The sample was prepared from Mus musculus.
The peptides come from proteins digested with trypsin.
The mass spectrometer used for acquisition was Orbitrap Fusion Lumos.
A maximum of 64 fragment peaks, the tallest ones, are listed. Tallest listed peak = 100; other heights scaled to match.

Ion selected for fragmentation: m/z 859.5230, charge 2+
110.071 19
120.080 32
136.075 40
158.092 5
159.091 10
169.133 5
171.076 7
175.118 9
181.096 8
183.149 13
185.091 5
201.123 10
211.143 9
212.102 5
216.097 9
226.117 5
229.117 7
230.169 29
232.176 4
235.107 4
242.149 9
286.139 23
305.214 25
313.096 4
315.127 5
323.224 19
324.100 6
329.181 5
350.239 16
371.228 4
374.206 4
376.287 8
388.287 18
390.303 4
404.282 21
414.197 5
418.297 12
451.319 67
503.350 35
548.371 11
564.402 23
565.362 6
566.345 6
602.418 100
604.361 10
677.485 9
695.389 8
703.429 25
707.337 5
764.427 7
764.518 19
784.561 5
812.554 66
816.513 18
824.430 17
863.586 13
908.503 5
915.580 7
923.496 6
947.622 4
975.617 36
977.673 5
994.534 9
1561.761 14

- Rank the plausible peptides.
  IGDLQSQIVSLLK[+304.2071] 0.98

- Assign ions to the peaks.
  286.139 b3 | 305.214 cleaved tag | 451.319 y1 | 564.402 y2 | 677.485 y3 | 764.518 y4 | 863.586 y5

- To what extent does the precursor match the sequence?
  Compared with the calculated m/z (859.5228), the error amounts to +0.2 ppm.

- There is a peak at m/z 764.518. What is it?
  At m/z 764.518 the ion is y4, which denotes the last 4 residues (SLLK), charge 1+.